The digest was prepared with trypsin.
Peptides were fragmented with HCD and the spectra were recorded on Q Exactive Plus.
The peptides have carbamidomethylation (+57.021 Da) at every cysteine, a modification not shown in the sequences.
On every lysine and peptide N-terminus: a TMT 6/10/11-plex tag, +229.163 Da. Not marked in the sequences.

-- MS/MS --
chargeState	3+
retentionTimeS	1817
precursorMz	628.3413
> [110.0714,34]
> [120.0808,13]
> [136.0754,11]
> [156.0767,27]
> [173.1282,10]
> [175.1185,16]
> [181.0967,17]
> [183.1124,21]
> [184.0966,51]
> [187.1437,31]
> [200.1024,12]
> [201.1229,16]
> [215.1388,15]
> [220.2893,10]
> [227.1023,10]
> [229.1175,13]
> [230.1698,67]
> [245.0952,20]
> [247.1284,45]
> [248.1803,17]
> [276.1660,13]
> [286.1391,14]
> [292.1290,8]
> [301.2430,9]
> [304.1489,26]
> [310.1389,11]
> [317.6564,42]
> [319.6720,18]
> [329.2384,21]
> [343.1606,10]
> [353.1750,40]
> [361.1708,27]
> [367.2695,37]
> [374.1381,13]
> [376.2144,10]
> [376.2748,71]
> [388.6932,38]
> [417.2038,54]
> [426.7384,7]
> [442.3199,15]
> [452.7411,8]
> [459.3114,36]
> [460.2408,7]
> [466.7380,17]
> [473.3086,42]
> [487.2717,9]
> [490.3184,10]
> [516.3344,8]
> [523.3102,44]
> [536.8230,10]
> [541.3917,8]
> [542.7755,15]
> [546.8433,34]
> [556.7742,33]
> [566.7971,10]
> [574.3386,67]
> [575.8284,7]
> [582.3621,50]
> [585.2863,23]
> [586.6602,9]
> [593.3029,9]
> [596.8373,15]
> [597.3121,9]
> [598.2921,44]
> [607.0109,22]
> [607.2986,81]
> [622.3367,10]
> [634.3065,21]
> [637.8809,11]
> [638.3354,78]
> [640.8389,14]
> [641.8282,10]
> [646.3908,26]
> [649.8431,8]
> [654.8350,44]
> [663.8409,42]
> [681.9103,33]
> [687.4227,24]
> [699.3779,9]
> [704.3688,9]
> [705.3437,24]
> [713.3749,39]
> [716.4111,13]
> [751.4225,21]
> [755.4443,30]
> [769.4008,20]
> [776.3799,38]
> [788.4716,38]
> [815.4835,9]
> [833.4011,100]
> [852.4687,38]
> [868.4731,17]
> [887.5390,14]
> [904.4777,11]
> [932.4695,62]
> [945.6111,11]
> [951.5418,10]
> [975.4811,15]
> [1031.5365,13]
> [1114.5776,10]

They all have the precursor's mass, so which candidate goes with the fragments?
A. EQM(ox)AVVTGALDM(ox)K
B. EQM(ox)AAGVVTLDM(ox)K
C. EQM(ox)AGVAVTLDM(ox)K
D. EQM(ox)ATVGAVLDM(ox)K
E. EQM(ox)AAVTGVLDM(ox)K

B.

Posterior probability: 0.99
Ions assigned: int(AAG) 200.1024, cleaved tag 230.1698, y3(2+) 319.6720, y4(2+) 376.2144, y1 376.2748, y5(2+) 426.7384, y2-64 459.3114, b2 487.2717, y2 523.3102, y3-64 574.3386, precursor-18(3+) 622.3367, b3 634.3065, y3 638.3354, y4-64 687.4227, b4 705.3437, y4 751.4225, b6-64 769.4008, b5 776.3799, y5-64 788.4716, b6 833.4011, y5 852.4687, b7-64 868.4731, y6-64 887.5390, a7 904.4777, b7 932.4695, y6 951.5418, b8 1031.5365, b9-18 1114.5776